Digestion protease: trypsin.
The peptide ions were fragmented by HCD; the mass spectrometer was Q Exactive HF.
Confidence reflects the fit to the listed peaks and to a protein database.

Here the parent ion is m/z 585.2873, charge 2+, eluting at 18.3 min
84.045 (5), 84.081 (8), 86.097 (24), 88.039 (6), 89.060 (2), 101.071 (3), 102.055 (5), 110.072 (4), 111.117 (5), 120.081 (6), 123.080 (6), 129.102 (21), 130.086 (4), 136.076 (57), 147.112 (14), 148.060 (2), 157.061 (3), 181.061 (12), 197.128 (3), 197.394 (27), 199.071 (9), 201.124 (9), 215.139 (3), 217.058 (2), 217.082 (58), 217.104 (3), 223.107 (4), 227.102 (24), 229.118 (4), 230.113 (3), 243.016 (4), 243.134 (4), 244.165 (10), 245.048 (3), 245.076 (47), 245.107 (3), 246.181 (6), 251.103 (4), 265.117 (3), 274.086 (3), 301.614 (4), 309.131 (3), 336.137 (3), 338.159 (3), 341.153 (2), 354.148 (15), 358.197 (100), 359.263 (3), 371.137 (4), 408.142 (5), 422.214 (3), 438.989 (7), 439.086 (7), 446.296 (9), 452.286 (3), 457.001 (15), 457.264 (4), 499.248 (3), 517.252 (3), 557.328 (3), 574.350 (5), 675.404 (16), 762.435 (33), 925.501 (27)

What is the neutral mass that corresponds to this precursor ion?
1168.560 Da [(m/z − 1.00728) × 2].

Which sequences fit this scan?
#1 DEYSTQSLVK | 0.99

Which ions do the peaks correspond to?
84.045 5 immonium E-H2O
84.081 8 immonium K-NH3
86.097 24 immonium L/I
88.039 6 a_1
89.060 2 none
101.071 3 immonium Q
102.055 5 immonium E
110.072 4 none
111.117 5 none
120.081 6 none
123.080 6 none
129.102 21 y_1-H2O
130.086 4 y_1-NH3
136.076 57 immonium Y
147.112 14 y_1
148.060 2 none
157.061 3 none
181.061 12 none
197.128 3 none
197.394 27 none
199.071 9 none
201.124 9 int SL
215.139 3 none
217.058 2 none
217.082 58 a_2
217.104 3 none
223.107 4 int YS-CO
227.102 24 none
229.118 4 none
230.113 3 int TQ
243.016 4 none
243.134 4 none
244.165 10 none
245.048 3 none
245.076 47 b_2
245.107 3 none
246.181 6 y_2
251.103 4 int YS
265.117 3 none
274.086 3 none
301.614 4 none
309.131 3 none
336.137 3 none
338.159 3 none
341.153 2 none
354.148 15 none
358.197 100 none
359.263 3 y_3
371.137 4 none
408.142 5 b_3
422.214 3 none
438.989 7 none
439.086 7 none
446.296 9 y_4
452.286 3 none
457.001 15 none
457.264 4 none
499.248 3 none
517.252 3 none
557.328 3 y_5-NH3
574.350 5 y_5
675.404 16 y_6
762.435 33 y_7
925.501 27 y_8

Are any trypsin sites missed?
No.

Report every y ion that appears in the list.
y1, y2, y3, y4, y5, y6, y7 and y8.